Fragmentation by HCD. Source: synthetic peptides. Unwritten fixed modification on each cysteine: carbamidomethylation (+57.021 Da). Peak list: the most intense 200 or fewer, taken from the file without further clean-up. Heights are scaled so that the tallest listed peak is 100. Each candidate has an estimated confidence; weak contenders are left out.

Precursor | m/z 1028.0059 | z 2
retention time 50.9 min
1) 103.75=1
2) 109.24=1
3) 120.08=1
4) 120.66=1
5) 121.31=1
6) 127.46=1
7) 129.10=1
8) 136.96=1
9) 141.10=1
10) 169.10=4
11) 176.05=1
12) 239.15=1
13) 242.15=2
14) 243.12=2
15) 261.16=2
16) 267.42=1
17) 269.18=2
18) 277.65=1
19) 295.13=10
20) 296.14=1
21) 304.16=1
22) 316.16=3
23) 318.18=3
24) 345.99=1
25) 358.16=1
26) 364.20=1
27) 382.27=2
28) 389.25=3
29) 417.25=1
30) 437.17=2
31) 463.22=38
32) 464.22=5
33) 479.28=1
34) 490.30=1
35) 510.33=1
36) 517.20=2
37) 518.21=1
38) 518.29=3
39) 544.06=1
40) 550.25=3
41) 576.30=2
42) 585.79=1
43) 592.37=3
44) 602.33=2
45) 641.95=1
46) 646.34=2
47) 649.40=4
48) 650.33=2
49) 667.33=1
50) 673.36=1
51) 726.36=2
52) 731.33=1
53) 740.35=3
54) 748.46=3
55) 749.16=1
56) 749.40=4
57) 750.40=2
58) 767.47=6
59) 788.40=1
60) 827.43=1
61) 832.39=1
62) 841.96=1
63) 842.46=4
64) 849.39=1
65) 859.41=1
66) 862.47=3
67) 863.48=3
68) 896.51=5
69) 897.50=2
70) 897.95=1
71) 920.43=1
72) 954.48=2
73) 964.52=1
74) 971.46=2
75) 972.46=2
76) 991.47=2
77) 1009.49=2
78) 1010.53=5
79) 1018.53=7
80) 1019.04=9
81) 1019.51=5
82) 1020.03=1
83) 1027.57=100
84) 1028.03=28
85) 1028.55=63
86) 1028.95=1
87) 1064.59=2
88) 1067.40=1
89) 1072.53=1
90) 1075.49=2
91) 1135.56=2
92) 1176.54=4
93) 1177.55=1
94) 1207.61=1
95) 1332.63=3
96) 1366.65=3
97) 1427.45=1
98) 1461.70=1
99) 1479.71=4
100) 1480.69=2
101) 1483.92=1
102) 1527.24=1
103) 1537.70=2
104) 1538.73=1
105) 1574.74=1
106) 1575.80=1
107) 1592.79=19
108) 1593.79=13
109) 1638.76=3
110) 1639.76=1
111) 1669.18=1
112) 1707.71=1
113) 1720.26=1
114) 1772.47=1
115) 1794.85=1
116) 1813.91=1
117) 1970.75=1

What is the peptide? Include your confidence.
- LFGVTGNCAACSKLIPAFE | 99%

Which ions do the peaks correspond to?
120.08: Imm-F; 141.10: internal PA-CO; 169.10: internal PA; 261.16: b2; 295.13: y2; 304.16: internal FGV; 316.16: internal PAF; 318.18: b3; 389.25: a4; 417.25: b4; 463.22: y4; 464.22: y4 isotope; 576.30: y5; 740.35: b14^2; 849.39: b8; 920.43: b9; 954.48: b18^2; 971.46: y18^2; 991.47: b10; 1135.56: y10; 1366.65: y12; 1461.70: b14-H2O; 1479.71: b14; 1480.69: y13; 1537.70: y14; 1592.79: b15; 1593.79: b15 isotope; 1638.76: y15; 1639.76: y15 isotope; 1794.85: y17